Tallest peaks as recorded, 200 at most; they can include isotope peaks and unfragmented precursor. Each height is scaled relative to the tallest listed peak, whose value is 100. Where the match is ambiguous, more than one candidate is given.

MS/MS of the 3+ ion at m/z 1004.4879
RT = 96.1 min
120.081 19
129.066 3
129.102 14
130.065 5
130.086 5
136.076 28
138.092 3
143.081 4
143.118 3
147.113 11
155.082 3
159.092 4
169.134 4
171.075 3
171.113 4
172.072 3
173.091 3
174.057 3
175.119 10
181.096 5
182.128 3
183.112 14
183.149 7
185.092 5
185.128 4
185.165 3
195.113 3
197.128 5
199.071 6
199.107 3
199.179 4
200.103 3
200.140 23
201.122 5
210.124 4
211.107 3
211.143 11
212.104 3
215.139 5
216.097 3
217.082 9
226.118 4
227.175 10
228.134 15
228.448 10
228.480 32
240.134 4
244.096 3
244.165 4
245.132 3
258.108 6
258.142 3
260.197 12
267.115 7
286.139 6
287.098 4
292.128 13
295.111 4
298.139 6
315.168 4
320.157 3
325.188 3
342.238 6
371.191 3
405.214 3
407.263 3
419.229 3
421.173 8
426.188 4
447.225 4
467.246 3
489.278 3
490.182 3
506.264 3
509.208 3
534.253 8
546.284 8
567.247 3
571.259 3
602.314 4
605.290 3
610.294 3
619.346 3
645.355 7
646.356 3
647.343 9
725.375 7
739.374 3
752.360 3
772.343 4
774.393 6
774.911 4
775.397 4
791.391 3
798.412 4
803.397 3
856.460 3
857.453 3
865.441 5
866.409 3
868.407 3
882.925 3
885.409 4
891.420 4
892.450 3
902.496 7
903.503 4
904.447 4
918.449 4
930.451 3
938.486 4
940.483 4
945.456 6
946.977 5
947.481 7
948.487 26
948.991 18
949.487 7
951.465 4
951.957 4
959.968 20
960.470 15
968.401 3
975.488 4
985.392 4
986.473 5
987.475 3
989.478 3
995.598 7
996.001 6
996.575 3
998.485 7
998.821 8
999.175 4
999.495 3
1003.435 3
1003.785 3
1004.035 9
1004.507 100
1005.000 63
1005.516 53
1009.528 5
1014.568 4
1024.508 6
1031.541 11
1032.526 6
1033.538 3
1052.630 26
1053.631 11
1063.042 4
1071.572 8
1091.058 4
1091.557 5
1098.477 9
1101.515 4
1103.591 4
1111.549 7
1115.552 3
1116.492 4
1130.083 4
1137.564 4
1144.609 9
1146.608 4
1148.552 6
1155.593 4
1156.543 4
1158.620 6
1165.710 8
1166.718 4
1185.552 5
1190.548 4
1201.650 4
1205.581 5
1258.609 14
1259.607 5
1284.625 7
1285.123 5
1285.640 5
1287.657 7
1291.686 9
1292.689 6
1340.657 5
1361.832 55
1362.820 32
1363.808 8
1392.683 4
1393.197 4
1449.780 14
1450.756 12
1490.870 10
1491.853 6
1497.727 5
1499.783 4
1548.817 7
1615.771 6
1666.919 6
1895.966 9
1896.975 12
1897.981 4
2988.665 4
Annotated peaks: 147.113: y1 +K, 260.197: y2 +L, 245.132: y4++ +ND, 546.284: y5 +G, 645.355: y6 +V, 774.393: y7 +E, 902.496: y8 +K, 1031.541: y9 +E, 1144.609: y10 +I, 1291.686: y11 +F, 1449.780: y13 +SA, 725.375: y13++, 1548.817: y14 +V, 774.911: y14++, 856.460: y15++ +Y, 1895.966: y17 +PS, 948.487: y17++, 1091.058: y20++ +GDL, 1205.581: y22++ +DN, 1284.625: y24++ +GT, 1392.683: y26++ +SE, 228.134: b2 +QV, 315.168: b3 +S, 1116.492: b11, 129.102: y1-H2O, 130.086: y1-NH3, 1340.657: y25-NH3++, 210.124: b2-H2O, 211.107: b2-NH3, 298.139: b3-NH3, 985.392: b10-H2O, 1098.477: b11-H2O, 200.140: a2, 998.485: p-H2O+++, 240.134: int VSA-H2O, 258.142: int VSA, 286.139: int GDL, 287.098: int DNG, 405.214: int VSAF, 419.229: int SAFI, 447.225: int PSYV, 534.253: int PSYVS, 605.290: int PSYVSA, 120.081: immonium F, 136.076: immonium Y, 646.356: y6 iso1, 775.397: y7 iso1, 903.503: y8 iso1, 948.991: y17++ iso1, 949.487: y17++ iso2, 998.821: p-H2O+++ iso1, 1091.557: y20++ iso1, 1285.123: y24++ iso1, 1292.689: y11 iso1, 1393.197: y26++ iso1, 1896.975: y17 iso1, 1897.981: y17 iso2
Peptide matches:
* QVSEGTDNGDLPSYVSAFIEKEVGNDLK: very strong, 99%
Formula: C130H203N33O49 | Calculated monoisotopic mass: 3010.4407 Da | Share of listed intensity explained: 30% | Cleavages seen: 19 of 27 | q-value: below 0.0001 | From protein: RAD50-interacting protein 1 (RINT1, Q6NUQ1) | Species: Homo sapiens | Stretches of unproven order: Q1-V2, G5-T6, D7-N8, G9-L11, P12-S13, S16-A17, N25-D26

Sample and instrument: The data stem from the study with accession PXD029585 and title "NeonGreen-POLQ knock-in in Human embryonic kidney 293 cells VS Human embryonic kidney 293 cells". The sample was prepared from Homo sapiens. Experimental condition: strain: HEK-293T; material: nuclear extract; extract: mNeonGreen-Trap immunoprecipitation. Enzyme used for proteolysis: trypsin. Spectra were acquired by HCD fragmentation; the instrument was Orbitrap Exploris 480.